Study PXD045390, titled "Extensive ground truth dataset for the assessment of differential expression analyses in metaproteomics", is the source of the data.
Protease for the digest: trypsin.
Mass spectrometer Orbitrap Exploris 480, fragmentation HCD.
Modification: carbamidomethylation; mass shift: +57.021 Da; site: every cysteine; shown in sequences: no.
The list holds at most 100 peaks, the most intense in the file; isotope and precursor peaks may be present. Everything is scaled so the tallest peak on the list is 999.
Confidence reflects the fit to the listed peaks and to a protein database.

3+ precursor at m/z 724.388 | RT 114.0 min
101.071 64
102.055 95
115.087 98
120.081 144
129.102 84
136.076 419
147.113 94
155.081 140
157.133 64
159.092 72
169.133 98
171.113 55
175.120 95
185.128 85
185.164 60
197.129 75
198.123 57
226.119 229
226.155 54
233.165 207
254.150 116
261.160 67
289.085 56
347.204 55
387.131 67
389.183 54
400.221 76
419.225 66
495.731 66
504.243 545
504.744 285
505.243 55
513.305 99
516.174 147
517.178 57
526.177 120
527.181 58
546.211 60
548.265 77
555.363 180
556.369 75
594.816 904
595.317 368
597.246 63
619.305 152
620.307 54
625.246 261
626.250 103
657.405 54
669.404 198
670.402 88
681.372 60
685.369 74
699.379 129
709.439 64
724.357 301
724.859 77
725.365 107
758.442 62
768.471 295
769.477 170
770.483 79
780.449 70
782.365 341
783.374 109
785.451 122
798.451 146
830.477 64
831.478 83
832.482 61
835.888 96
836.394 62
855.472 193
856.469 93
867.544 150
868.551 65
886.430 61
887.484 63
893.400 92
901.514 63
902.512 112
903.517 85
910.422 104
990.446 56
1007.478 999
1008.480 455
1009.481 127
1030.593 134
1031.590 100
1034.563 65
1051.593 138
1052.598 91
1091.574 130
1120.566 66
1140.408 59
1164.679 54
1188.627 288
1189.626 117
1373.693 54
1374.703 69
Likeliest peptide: IAGTAVWVGPVLPQYAEANSK [99%]
Modifications: none | Bonds covered: 13 of 20 | Measured neutral mass: 2170.142 Da | Stretches of unproven order: I1-A2, G3-V6, P10-V11, A18-S20
Marked peaks: y1 (147.113); y4 (419.225); y5 (548.265); y6 (619.305); y7 (782.365); y8 (910.422); y9 (1007.478); y9++ (504.243); y10 (1120.566); y13 (1373.693); b2 (185.128); b6 (513.305); b7 (699.379); b8 (798.451); b9 (855.472); b11 (1051.593); b12 (1164.679); y1-H2O (129.102); y8-NH3 (893.400); y9-NH3 (990.446); y9-NH3++ (495.731); b7-H2O (681.372); b8-H2O (780.449); a2 (157.133); internal VGP (254.150); internal PQY (389.183); immonium Q (101.071); immonium E (102.055); immonium Y (136.076); immonium W (159.092); y9++ isotope (504.744); y9++ 2nd isotope (505.243); y6 isotope (620.307); y7 isotope (783.374); b9 isotope (856.469); y9 isotope (1008.480); y9 2nd isotope (1009.481); b11 isotope (1052.598); y13 isotope (1374.703)
Probable second peptide in the scan: M[Oxidation]CFAVPCEEYVVNPVLAR, charge 3, m/z 724.01; its peaks: y1 (175.120); b4 (526.177); y5 (555.363); b5 (625.246); y6 (669.404); y7 (768.471); y8 (867.544); b9 (1140.408)